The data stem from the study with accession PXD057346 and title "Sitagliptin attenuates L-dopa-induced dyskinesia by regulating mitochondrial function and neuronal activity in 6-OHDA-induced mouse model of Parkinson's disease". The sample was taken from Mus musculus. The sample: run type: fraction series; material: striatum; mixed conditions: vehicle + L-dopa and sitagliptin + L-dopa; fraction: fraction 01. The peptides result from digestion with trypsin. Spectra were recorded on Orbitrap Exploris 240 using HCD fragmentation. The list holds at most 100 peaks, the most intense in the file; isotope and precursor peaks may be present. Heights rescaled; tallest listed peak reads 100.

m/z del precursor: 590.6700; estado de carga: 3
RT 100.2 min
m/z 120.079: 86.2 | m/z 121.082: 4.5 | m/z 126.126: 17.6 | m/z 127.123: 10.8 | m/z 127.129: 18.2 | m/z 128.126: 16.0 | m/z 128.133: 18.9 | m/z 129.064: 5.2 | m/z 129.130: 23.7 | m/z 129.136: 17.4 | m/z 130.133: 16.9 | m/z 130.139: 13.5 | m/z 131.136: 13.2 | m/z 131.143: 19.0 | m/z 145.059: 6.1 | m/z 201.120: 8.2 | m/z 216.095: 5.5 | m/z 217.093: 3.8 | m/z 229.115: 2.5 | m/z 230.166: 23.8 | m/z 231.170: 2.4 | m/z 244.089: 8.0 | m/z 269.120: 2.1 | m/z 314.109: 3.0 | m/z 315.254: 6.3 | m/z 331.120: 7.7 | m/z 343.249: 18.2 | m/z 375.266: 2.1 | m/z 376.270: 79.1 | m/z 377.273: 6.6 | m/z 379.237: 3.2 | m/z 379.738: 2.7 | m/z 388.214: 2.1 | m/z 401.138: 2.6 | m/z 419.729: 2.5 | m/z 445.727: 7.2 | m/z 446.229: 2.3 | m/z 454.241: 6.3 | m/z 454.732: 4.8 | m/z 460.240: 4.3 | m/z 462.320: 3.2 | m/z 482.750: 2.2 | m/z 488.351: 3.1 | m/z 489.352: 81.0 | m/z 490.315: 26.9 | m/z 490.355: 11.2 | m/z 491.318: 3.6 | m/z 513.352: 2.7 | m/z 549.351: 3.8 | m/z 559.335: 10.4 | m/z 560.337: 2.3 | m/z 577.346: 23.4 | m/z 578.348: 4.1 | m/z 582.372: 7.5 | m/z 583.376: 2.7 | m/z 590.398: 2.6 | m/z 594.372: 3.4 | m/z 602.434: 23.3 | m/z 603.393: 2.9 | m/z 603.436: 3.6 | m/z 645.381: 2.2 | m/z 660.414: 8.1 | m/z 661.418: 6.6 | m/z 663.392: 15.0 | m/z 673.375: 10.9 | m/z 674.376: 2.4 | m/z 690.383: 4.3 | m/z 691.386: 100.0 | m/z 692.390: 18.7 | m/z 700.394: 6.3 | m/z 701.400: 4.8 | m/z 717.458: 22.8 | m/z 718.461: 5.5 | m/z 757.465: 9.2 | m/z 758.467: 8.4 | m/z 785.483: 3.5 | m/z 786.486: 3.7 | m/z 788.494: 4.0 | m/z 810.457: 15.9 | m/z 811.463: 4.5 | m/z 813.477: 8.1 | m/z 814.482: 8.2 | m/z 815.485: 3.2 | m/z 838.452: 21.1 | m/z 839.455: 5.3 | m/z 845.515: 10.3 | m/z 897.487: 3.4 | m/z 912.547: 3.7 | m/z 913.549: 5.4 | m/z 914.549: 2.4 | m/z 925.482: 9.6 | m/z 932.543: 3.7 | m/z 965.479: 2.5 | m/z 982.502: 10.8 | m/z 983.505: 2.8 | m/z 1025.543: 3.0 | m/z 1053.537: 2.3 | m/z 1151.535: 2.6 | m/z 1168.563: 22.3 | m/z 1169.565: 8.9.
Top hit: [TMT6plex]-LFSNFSGADLLK[TMT6plex] (0.99)
Modified residues: a TMT 6/10/11-plex tag on the N-terminus and a TMT 6/10/11-plex tag on K12 | Calculated monoisotopic mass: 1769.0129 Da | Share of listed intensity explained: 85% | Bonds covered: 11 of 11 | Source protein: Upstream-binding protein 1 (Ubp1, Q811S7) | Protein's organism: Mus musculus | Observed mass: 1768.988 Da
Matched peaks: immonium F (120.079), immonium F isotope (121.082), reporter (126.126), reporter (127.123), reporter (127.129), reporter (128.126), reporter (128.133), internal GA (129.064), reporter (129.130), reporter (129.136), reporter (130.133), reporter (130.139), reporter (131.136), reporter (131.143), internal SG (145.059), internal DL-CO (201.120), internal SGA (216.095), internal DL (229.115), tag ion (230.166), tag ion isotope (231.170), internal GAD (244.089), a1 (315.254), internal SGAD (331.120), b1 (343.249), y1 (376.270), y1 isotope (377.273), a2 (462.320), y2 (489.352), b2 (490.315), y2 isotope (490.355), b2 isotope (491.318), a3 (549.351), b3-H2O (559.335), b3-H2O isotope (560.337), b3 (577.346), b3 isotope (578.348), y3 (602.434), y3 isotope (603.436), a4 (663.392), b4-H2O (673.375), b4-H2O isotope (674.376), b4 (691.386), b4 isotope (692.390), y4 (717.458), y4 isotope (718.461), y5 (788.494), a5 (810.457), a5 isotope (811.463), b5 (838.452), b5 isotope (839.455), y6 (845.515), a6 (897.487), b6 (925.482), y7 (932.543), b7-NH3 (965.479), b7 (982.502), b7 isotope (983.505), a8 (1025.543), b8 (1053.537), b9-NH3 (1151.535), b9 (1168.563), b9 isotope (1169.565)